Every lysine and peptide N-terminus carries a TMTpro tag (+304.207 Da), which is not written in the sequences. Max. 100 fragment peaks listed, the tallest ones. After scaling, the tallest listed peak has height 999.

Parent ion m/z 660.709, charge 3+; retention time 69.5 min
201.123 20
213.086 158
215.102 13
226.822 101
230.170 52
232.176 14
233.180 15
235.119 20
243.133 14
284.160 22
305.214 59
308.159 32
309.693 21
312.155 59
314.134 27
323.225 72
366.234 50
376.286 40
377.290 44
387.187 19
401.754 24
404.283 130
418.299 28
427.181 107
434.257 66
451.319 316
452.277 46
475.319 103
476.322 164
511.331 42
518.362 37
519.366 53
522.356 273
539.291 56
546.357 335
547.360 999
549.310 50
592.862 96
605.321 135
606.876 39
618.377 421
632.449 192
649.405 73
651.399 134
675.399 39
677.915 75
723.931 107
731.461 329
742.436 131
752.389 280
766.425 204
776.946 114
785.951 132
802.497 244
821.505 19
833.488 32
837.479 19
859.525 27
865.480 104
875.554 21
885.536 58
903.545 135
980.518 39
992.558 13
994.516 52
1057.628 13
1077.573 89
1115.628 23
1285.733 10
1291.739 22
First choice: ELALATPDVDEAK (prob. 99%)
PTMs: only the fixed ones | Explained intensity: 37% | Bond coverage: 11 of 12 | Measured neutral mass: 1979.105 Da
Ion assignments: intact tag at 305.21, internal-PDV at 312.16, internal-TPD at 314.13, internal-PDVD at 427.18, b1 at 434.26, y1 at 451.32, y2 at 522.36, y7^2+ at 539.29, b3 at 618.38, y3 at 651.40, b4 at 731.46, y4 at 766.43, b5 at 802.50, a6 at 875.55, b6-H2O at 885.54, b6 at 903.55, y6 at 980.52, y7 at 1077.57, b8 at 1115.63

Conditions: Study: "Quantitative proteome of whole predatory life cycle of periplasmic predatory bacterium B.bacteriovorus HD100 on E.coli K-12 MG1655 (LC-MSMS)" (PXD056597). The sample was sourced from Bdellovibrio bacteriovorus HD100. Experimental condition: strain: HD100 and K-12 MG1655; material: cell pellet; genotype: wild type; medium: Ca/HEPES buffer. Enzymatic digestion was performed using trypsin. Instrument: Orbitrap Fusion Lumos.